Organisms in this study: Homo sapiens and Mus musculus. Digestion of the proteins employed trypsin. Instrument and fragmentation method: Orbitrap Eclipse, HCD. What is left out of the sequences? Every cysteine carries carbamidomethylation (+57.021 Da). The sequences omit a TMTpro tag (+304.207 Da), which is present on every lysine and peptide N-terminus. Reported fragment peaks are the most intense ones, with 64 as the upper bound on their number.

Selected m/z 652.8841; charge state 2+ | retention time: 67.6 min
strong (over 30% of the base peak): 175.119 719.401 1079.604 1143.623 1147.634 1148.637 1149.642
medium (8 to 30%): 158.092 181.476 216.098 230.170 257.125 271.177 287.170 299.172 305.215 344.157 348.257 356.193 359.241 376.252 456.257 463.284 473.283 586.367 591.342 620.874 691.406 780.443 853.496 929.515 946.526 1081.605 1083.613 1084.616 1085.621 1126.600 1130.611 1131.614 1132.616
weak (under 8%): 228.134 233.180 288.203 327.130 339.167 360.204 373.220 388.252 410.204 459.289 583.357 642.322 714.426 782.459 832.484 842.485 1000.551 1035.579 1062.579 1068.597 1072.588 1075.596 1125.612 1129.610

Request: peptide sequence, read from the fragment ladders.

In neutral form, the 2+ precursor at m/z 652.8841 has a mass of 1303.754 Da.

Here is the y series, read from the C-terminus and starting from water plus a proton (19.018):
y1 175.119: +156.101 = R
y2 288.203: +113.084 = L/I
y3 359.241: +71.038 = A
y4 473.283: +114.042 = N
y5 586.367: +113.084 = L/I
y6 714.426: +128.059 = Q
y7 842.485: +128.059 = Q
y8 929.515: +87.030 = S
Interval from the last y ion to the full peptide (MH+): 375.25 = A with the terminal +304.21

b ions in order from the N-terminus, measured from a proton (1.007):
b1 376.252: +375.245 = A with the terminal +304.21
b2 463.284: +87.032 = S
b3 591.342: +128.058 = Q
b4 719.401: +128.059 = Q
b5 832.484: +113.083 = L/I
b6 946.526: +114.042 = N
From the last b ion to the whole peptide (MH+, less water): 340.22 = a gap, left open

The matching peptide is ASQQINALR; 1303.753 Da is its calculated mass. The masses do not tell L from I, so that choice is not read from the ladders.

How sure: 99%
Ion assignments: y1-NH3 = 158.092, y1 = 175.119, y2-NH3 = 271.177, y2 = 288.203, internal INA = 299.172, whole tag = 305.215, internal SQQ = 344.157, a1 = 348.257, internal QIN = 356.193, y3 = 359.241, b1 = 376.252, y4-NH3 = 456.257, b2 = 463.284, y4 = 473.283, y5 = 586.367, b3 = 591.342, a4 = 691.406, y6 = 714.426, b4 = 719.401, b5 = 832.484, y7 = 842.485, y8 = 929.515, b6 = 946.526